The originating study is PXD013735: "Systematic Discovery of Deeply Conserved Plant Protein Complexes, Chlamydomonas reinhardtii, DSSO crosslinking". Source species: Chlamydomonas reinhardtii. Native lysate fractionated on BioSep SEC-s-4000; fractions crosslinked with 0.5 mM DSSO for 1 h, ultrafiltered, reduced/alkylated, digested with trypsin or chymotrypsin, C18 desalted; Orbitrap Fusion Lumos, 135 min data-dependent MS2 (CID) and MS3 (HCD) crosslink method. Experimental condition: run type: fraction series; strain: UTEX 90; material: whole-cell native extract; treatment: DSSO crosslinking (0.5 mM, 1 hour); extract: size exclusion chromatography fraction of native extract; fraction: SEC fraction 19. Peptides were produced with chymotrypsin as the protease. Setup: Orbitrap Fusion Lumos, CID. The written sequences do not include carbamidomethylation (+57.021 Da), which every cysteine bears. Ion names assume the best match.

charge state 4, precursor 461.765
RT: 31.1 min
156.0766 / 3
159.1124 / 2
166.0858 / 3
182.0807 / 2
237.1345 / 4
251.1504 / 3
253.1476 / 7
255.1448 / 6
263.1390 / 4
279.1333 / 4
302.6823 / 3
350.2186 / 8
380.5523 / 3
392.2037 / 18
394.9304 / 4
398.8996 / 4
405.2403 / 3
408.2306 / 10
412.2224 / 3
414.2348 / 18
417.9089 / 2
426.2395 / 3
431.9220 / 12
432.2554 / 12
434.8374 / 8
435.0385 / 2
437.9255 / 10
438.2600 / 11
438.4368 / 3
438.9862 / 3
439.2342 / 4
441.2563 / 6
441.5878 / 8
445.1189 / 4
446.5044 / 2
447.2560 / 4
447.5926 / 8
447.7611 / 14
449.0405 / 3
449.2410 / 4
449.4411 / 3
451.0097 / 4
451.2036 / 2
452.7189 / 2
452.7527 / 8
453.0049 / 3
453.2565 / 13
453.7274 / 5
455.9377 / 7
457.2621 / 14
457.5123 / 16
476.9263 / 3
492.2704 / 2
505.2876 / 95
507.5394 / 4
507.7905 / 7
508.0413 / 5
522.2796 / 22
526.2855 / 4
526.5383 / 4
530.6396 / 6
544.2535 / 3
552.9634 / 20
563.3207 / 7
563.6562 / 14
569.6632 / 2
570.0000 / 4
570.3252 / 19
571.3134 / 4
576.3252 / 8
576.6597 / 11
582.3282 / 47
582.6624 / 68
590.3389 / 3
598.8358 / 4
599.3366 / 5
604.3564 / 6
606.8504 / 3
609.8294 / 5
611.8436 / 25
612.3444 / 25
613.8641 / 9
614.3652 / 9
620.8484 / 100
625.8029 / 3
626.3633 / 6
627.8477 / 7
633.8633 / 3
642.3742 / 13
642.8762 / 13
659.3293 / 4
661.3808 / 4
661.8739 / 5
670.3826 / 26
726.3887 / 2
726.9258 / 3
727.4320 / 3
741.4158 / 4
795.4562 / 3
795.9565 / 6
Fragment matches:
156.0766,y1
255.1448,y2
392.2037,y3
505.2876,y4
253.1476,y4^2
604.3564,y5
302.6823,y5^2
563.3207,y14^3
582.3282,y15^3
570.3252,b10^2
380.5523,b10^3
620.8484,b11^2
414.2348,b11^3
670.3826,b12^2
447.2560,b12^3
726.9258,b13^2
795.4562,b14^2
530.6396,b14^3
563.6562,b15^3
237.1345,y2-H2O
611.8436,b11-H2O^2
661.3808,b12-H2O^2
661.8739,b12-NH3^2
457.2621,prec-H2O^4
457.5123,prec-NH3^4
251.1504,int IH
350.2186,int VIH
582.6624,y15^3 iso1
612.3444,b11-H2O^2 iso1
727.4320,b13^2 iso1
795.9565,b14^2 iso1
Peptide: VGALRQRFPNTVIHVH
Confidence in the match: 0.99
Could also be: none
Molecular formula: C83H134N28O20
Calculated monoisotopic mass: 1843.0329 Da
Matched intensity: 59%
Backbone bonds with an ion: 8 of 15
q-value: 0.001
Organism: Chlamydomonas reinhardtii
Measured neutral mass: 1843.031 Da